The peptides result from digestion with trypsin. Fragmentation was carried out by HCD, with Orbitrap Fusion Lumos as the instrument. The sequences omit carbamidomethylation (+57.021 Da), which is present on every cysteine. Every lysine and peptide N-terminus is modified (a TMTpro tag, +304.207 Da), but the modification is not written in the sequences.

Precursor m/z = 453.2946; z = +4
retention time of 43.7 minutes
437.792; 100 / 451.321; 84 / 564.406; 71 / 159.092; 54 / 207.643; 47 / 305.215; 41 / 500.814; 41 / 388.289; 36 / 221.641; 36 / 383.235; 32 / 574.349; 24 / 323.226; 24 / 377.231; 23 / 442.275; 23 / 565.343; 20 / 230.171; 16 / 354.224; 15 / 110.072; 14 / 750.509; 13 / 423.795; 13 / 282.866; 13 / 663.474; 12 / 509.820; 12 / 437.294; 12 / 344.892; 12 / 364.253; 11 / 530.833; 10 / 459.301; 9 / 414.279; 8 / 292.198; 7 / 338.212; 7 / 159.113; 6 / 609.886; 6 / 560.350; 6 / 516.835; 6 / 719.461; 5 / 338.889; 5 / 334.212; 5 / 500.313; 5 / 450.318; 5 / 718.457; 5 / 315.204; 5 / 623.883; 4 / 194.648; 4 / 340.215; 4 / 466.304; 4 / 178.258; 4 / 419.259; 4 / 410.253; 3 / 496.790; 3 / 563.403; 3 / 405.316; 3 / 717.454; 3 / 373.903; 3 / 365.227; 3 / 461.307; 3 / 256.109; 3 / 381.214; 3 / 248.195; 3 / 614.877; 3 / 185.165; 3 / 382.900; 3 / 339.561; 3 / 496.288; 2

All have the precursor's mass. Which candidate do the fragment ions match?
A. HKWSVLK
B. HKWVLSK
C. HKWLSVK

(A)
The counts of b and y ions that match are 13 for A, 8 for B and 8 for C.

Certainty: very strong, 99%
Marked peaks: 451.321 = y1+, 564.406 = y2+, 663.474 = y3+, 750.509 = y4+, 442.275 = b1+, 221.641 = b1++, 437.792 = b2++, 292.198 = b2+++, 530.833 = b3++, 354.224 = b3+++, 574.349 = b4++, 383.235 = b4+++, 623.883 = b5++, 565.343 = b4-H2O++, 614.877 = b5-H2O++, 414.279 = a1+, 110.072 = imm(H), 159.092 = imm(W), 305.215 = whole tag